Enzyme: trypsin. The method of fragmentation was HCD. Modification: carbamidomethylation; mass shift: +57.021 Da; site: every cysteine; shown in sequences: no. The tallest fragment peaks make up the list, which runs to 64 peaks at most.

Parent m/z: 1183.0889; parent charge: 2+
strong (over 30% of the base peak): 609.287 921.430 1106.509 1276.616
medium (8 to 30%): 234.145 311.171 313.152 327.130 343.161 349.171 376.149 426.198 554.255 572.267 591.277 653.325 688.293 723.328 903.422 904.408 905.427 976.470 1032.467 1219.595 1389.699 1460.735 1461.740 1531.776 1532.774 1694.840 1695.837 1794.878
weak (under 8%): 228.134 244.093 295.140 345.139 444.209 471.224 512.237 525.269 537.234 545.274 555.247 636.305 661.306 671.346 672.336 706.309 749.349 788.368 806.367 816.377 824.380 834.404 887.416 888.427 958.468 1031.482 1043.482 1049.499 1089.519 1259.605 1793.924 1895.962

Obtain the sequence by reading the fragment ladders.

With m/z 1183.0889 and charge 2+, the precursor has a neutral mass of 2364.163 Da.

y series, C-terminal residue first, counted from water plus a proton (19.018):
y2 234.145: +215.127 = perhaps K + S (order unknown)
y3 349.171: +115.026 = D
y4 512.237: +163.066 = Y
y5 609.287: +97.050 = P
y6 723.328: +114.041 = N
y7 824.380: +101.052 = T
y8 921.430: +97.050 = P
y9 1049.499: +128.069 = Q
y10 1106.509: +57.010 = G
y11 1219.595: +113.086 = L/I
y12 1276.616: +57.021 = G
y13 1389.699: +113.083 = L/I
y14 1460.735: +71.036 = A
y15 1531.776: +71.041 = A
y16 1694.840: +163.064 = Y
y17 1793.924: +99.084 = V
Remainder from the last y ion to MH+: 571.25 = an open gap

From a start of one proton (1.007), the b ions read from the N-terminal end:
b ion 228.134: +227.127 = perhaps A + R, or L/I + N, or Q + V (order unknown)
b ion 343.161: +115.027 = D
b ion 471.224: +128.063 = Q
b ion 572.267: +101.043 = T
b ion 834.404: +262.137 = perhaps V + Y (order unknown)
b ion 905.427: +71.023 = A
b ion 976.470: +71.043 = A

Sequence with mass gaps: <gap 227.127>DQTVYAALGLGQPTNPYD<gap 215.127>. L is written for L/I.

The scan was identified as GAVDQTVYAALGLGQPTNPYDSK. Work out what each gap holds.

227.127 = GAV (calculated 227.127)
215.127 = SK (calculated 215.127)
Whole peptide: calculated 2364.160 Da, measured 2364.163.

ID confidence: 0.99
Annotated peaks: 228.134 [b3], 234.145 [y2], 244.093 [int DQ], 295.140 [int PTN-18], 313.152 [int PTN], 327.130 [int DQT-18], 343.161 [b4], 345.139 [int DQT], 349.171 [y3], 376.149 [int PYD], 444.209 [int VDQT], 471.224 [b5], 512.237 [y4], 554.255 [b6-18], 555.247 [b6-17], 572.267 [b6], 591.277 [y5-18], 609.287 [y5], 653.325 [b7-18], 688.293 [int PTNPYD], 706.309 [y6-17], 723.328 [y6], 806.367 [y7-18], 824.380 [y7], 834.404 [b8], 887.416 [b9-18], 888.427 [b9-18 13C], 903.422 [y8-18], 904.408 [y8-17], 905.427 [b9], 921.430 [y8], 958.468 [b10-18], 976.470 [b10], 1031.482 [y9-18], 1032.467 [y9-17], 1049.499 [y9], 1106.509 [y10], 1219.595 [y11], 1259.605 [y12-17], 1276.616 [y12], 1389.699 [y13], 1460.735 [y14], 1461.740 [y14 13C], 1531.776 [y15], 1532.774 [y15 13C], 1694.840 [y16], 1695.837 [y16 13C], 1793.924 [y17]